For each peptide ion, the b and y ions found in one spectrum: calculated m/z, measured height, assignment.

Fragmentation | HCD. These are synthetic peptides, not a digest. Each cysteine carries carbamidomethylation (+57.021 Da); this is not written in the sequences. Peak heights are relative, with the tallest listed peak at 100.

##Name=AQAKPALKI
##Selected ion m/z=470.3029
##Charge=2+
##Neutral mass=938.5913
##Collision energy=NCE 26
m/z  Abund  Ion
200.103  100  b2
680.409  100  b7
740.503  93  y7
541.371  57  y5
260.197  43  y2
404.756  36  b8 2+
271.140  29  b3
434.784  21  y8 2+
669.466  21  y6
567.325  14  b6
808.504  14  b8
132.102  7  y1
END

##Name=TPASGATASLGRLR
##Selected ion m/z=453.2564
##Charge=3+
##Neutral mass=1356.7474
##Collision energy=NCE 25
m/z  Abund  Ion
580.331  100  y12 2+
544.812  66  y11 2+
501.296  23  y10 2+
628.857  23  y13 2+
199.108  12  b2
270.145  5  b3
472.785  4  y9 2+
437.267  3  y8 2+
175.119  2  y1
357.177  2  b4
END

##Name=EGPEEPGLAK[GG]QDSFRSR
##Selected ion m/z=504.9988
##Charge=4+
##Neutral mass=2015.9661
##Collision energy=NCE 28
m/z  Abund  Ion
492.595  100  y12 3+
604.810  32  y9 2+
569.292  17  y8 2+
738.389  16  y12 2+
689.863  14  y11 2+
403.543  13  y9 3+
448.223  12  y7 2+
610.975  10  y15 3+
326.680  9  y5 2+
661.352  6  y10 2+
379.863  4  y8 3+
441.237  4  y10 3+
460.244  4  y11 3+
384.193  3  y6 2+
535.609  2  y13 3+
696.284  2  b7
802.911  2  y13 2+
867.432  2  y14 2+
187.071  1  b2
284.124  1  b3
413.167  1  b4
542.209  1  b5
629.982  1  y16 3+
END

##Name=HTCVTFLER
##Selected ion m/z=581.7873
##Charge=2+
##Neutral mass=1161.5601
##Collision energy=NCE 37
m/z  Abund  Ion
1025.508  100  y8
924.461  98  y7
175.119  77  y1
239.114  73  b2
665.362  40  y5
764.430  35  y6
564.314  15  y4
417.246  9  y3
304.162  8  y2
399.145  5  b3
498.213  4  b4
599.261  3  b5
859.413  1  b7
END

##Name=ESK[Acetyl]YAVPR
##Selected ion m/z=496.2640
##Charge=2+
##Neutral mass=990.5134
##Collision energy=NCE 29
m/z  Abund  Ion
605.341  100  y5
442.277  84  y4
272.172  74  y2
371.240  30  y3
388.227  13  y6 2+
387.187  11  b3
775.446  11  y6
175.119  10  y1
862.478  3  y7
431.743  2  y7 2+
217.082  1  b2
END

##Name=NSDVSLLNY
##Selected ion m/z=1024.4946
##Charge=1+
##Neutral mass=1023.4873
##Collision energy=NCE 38
m/z  Abund  Ion
202.082  100  b2
317.109  100  b3
416.178  16  b4
296.124  9  y2
503.210  9  b5
182.081  8  y1
616.294  2  b6
END

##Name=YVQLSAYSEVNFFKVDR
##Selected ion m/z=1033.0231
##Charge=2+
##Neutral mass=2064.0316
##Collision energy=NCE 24
m/z  Abund  Ion
901.957  100  y15 2+
1240.632  100  y10
391.198  99  b3
1403.695  91  y11
1561.765  78  y13
1474.733  62  y12
504.282  44  b4
925.489  41  y7
1153.600  38  y9
1674.849  36  y14
175.119  35  y1
825.414  27  b7
837.928  26  y14 2+
389.214  25  y3
517.309  25  y4
662.351  24  b6
591.314  23  b5
263.139  22  b2
951.491  20  y16 2+
1890.927  20  b16
811.446  19  y6
781.386  15  y13 2+
664.378  14  y5
290.146  12  y2
1401.668  10  b12
912.446  9  b8
1802.907  9  y15
702.351  8  y11 2+
END

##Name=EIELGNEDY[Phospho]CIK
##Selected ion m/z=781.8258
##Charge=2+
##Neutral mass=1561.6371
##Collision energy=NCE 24
m/z  Abund  Ion
1078.391  100  y8
596.241  43  y9 2+
372.177  38  b3
1191.475  33  y9
660.763  29  y10 2+
1021.370  26  y7
243.134  24  b2
147.113  19  y1
778.284  17  y5
1320.518  15  y10
907.327  14  y6
485.261  8  b4
663.257  8  y4
420.228  4  y3
539.699  4  y8 2+
260.197  3  y2
END

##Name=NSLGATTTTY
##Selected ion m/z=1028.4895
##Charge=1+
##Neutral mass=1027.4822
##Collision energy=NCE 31
m/z  Abund  Ion
443.225  100  b5
315.166  90  b3
544.273  90  b6
372.188  71  b4
283.129  66  y2
202.082  60  b2
645.320  28  b7
END